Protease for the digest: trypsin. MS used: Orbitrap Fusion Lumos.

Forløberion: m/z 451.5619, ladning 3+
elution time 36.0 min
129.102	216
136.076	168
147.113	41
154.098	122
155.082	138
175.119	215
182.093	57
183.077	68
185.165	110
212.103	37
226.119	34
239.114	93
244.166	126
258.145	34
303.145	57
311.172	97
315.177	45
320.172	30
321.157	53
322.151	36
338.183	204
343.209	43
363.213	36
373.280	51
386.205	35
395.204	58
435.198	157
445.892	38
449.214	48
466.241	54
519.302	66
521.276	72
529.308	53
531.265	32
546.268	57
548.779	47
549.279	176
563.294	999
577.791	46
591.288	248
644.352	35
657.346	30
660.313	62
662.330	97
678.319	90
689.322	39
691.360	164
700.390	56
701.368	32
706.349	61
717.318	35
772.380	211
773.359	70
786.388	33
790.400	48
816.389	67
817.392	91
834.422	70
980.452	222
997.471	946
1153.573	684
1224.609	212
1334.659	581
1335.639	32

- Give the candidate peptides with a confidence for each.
  QAGVYRDPQYR, probability 99%

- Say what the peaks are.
  - 136.076: imm(Y)
- 175.119: y1
- 182.093: b2-H2O
- 183.077: b2-NH3
- 226.119: PQ internal
- 239.114: b3-H2O
- 320.172: y2-H2O
- 321.157: y2-NH3
- 338.183: y2
- 435.198: YRD internal
- 445.892: prec-NH3+++
- 449.214: y3-NH3
- 466.241: y3
- 546.268: y4-NH3
- 548.779: y8++
- 563.294: y4
- 657.346: b6-H2O
- 660.313: y5-H2O
- 678.319: y5
- 772.380: b7-H2O
- 773.359: b7-NH3
- 817.392: y6-NH3
- 834.422: y6
- 980.452: y7-NH3
- 997.471: y7
- 1153.573: y9
- 1224.609: y10

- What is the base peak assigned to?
  m/z 563.294 is due to y4, that is, the last 4 residues (PQYR), charge 1+.

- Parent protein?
  Uncharacterized protein (g.33526, A0A1B6EZ02, Cuerna arida), residues 9 to 19.